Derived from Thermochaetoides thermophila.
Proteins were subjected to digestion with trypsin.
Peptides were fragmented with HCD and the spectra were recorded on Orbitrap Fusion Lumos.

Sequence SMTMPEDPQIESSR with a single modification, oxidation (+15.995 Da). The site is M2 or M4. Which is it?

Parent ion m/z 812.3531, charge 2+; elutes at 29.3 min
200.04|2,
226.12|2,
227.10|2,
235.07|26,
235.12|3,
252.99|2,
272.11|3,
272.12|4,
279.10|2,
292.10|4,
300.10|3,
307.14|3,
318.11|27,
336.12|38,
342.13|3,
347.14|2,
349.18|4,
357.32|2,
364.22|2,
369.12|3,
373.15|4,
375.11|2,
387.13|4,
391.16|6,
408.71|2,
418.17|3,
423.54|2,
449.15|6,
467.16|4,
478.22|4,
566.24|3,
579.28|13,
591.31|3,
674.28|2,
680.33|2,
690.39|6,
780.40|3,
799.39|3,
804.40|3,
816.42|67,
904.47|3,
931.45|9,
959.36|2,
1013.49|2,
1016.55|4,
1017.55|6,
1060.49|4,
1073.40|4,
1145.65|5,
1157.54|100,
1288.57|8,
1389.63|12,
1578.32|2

b2 at 235.07, b3 at 336.12 and y12 at 1389.63 can be matched with the modification on M2, but not with it on M4. The peptide is SM[Oxidation]TMPEDPQIESSR; the site is M2.

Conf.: almost certain
Fragment assignments: 1157.54: y10, 816.42: y7, 336.12: b3, 318.11: b3-18, 235.07: b2, 579.28: y10^2+, 1389.63: y12, 931.45: y8, 1288.57: y11, 449.15: b4-18, 478.22: y4, 349.18: y3, 1060.49: y9, 467.16: b4, 272.12: b3-64, 342.13: int. PED, 591.31: y5, 799.39: y7-17, 227.10: int. PE, 408.71: y7^2+, 226.12: int. PQ